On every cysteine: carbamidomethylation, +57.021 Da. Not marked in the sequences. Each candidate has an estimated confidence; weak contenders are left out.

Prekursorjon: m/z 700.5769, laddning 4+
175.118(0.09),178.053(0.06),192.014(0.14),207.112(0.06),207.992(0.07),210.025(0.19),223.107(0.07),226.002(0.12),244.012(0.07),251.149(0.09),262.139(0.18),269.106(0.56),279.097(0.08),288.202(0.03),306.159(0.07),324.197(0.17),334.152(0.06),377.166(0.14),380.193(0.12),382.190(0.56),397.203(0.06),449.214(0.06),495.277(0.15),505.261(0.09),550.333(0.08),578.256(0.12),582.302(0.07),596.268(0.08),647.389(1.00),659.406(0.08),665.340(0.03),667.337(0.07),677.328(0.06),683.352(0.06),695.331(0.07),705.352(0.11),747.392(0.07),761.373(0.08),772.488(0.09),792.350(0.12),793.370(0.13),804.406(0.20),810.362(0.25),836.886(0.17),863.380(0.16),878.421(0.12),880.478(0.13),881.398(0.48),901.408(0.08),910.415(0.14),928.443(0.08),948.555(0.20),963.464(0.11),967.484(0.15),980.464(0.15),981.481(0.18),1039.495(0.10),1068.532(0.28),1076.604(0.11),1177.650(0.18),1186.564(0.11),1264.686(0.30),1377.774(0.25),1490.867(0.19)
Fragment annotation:
  262.139 y2
  377.166 y3
  380.193 b3
  449.214 b4-H2O
  505.261 y4
  578.256 b5-H2O
  596.268 b5
  667.337 a6
  677.328 b6-H2O
  695.331 b6
  792.350 b7-H2O
  793.370 y12^2+
  810.362 b7
  836.886 y13^2+
  863.380 b8-H2O
  881.398 b8
  901.408 y14-H2O^2+
  910.415 y14^2+
  928.443 y7
  980.464 b9
Top candidate: ELHSEVDAVFSYEN[Deamidated]HLYM[Oxidation]IKDDK (prob. 0.90)
Chemical formula: C124H183N29O43S | Share of listed intensity explained: 28% | From protein: Hemopexin (hpxa, A0A1S3PQV6) | Taxon: Salmo salar | Precursor neutral mass: 2798.278 Da

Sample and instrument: In terms of species, the sample is from Salmo salar. Sample conditions: material: blood plasma. The protease used was trypsin. Instrument: Q Exactive.